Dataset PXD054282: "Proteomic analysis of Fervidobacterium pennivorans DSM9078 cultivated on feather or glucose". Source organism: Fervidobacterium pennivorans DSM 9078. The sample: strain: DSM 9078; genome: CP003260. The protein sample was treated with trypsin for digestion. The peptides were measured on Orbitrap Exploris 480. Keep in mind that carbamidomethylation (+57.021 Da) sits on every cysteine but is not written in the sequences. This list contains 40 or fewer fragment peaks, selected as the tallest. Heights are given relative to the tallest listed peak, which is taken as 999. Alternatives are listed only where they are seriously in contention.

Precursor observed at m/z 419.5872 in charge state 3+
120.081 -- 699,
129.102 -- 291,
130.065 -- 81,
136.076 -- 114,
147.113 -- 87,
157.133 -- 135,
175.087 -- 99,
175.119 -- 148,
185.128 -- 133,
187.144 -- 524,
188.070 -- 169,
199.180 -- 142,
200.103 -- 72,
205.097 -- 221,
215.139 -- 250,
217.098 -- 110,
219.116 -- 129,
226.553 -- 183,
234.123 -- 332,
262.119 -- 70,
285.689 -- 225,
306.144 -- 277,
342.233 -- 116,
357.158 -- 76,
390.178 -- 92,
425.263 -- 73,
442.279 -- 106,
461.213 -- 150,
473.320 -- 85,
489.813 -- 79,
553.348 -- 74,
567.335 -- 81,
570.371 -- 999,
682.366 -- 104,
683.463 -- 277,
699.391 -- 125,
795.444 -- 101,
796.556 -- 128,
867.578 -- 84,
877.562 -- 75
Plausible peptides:
- NFQAILPLRGK - very strong
Formula: C58H97N17O14; Calculated mass: 1255.7401 Da; Cleavages seen: 7 of 10; Protein match: DNA gyrase subunit B (gyrB, H9UCD7); Organism: Fervidobacterium pennivorans; Precursor neutral mass: 1255.740 Da
Identified fragments:
120.081,imm. F
129.102,y1-H2O
147.113,y1
157.133,internal-AI-CO
185.128,internal-AI
200.103,internal-QA
234.123,a2
262.119,b2
285.689,y5(2+)
342.233,y6(2+)
390.178,b3
461.213,b4
473.320,y4
489.813,y9-NH3(2+)
553.348,y5-NH3
570.371,y5
683.463,y6
867.578,y8